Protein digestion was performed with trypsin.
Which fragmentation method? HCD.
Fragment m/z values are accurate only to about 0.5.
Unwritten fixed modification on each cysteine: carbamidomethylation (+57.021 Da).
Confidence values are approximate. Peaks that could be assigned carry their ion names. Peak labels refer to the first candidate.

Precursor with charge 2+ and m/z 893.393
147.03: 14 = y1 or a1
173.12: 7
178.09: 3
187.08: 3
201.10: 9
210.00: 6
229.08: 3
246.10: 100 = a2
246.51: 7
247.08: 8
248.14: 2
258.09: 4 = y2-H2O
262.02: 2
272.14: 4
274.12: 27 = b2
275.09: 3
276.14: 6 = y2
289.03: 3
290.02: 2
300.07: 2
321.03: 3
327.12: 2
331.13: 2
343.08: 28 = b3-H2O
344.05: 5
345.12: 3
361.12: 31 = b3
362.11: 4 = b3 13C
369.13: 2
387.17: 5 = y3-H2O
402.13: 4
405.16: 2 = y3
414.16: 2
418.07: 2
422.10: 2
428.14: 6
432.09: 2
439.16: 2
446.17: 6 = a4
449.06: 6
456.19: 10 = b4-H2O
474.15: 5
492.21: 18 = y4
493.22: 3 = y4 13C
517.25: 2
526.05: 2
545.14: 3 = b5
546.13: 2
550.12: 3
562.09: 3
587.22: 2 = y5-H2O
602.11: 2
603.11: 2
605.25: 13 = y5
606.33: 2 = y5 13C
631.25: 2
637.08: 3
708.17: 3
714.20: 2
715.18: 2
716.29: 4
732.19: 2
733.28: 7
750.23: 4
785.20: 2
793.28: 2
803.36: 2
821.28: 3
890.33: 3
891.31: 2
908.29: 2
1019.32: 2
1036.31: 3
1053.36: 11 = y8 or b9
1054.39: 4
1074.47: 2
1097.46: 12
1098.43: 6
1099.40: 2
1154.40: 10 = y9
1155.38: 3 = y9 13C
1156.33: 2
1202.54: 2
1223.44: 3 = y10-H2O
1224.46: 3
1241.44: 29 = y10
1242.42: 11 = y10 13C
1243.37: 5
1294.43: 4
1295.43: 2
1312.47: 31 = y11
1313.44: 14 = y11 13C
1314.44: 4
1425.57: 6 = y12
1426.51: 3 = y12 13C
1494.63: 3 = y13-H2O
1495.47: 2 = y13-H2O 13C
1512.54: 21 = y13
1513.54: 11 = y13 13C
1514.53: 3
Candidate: (carb)-MVSIASTCCQLSEEK, 80%
Precursor neutral mass: 1784.771 Da